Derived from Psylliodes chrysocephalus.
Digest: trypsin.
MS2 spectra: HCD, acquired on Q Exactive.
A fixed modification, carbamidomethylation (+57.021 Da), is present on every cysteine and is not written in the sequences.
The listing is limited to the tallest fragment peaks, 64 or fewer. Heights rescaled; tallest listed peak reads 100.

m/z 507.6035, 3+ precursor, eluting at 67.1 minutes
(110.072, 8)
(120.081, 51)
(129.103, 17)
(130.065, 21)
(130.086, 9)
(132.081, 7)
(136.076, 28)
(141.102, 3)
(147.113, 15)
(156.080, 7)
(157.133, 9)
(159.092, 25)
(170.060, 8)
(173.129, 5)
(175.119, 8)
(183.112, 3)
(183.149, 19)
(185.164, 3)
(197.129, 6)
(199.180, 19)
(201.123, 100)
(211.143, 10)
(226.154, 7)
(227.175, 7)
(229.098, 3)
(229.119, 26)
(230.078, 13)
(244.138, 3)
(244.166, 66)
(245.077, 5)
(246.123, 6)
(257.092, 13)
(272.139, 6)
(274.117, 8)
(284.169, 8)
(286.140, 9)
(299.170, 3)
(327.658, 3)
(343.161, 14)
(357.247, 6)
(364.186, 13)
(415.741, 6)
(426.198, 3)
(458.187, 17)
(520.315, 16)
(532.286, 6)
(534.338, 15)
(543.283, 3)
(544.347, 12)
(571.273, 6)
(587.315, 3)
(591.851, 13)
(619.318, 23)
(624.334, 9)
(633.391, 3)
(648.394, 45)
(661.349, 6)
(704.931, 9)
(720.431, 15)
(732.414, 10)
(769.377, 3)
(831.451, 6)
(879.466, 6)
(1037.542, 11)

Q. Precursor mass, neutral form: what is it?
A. Mass (neutral) 1519.789 Da, computed as (m/z − 1.00728) × 3.

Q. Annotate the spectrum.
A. y1 +K 147.113, y2 +H 284.169, y4 +TF 532.286, y5 +S 619.318, y6 +L 732.414, y7 +F 879.466, y9 +GT 1037.542, y11^2 +PL 624.334, b2 +WS 274.117, y1-H2O 129.103, y1-NH3 130.086, a2 246.123, Imm-H 110.072, Imm-F 120.081, Imm-W 159.092

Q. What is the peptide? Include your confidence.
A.
- WSPLGTFLSTFHK | 99%

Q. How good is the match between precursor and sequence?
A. Compared with the calculated m/z (507.6014), the error amounts to +4.2 ppm.

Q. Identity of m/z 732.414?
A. The ion y6 gives the peak at m/z 732.414; it corresponds to the last 6 residues (LSTFHK), charge 1+.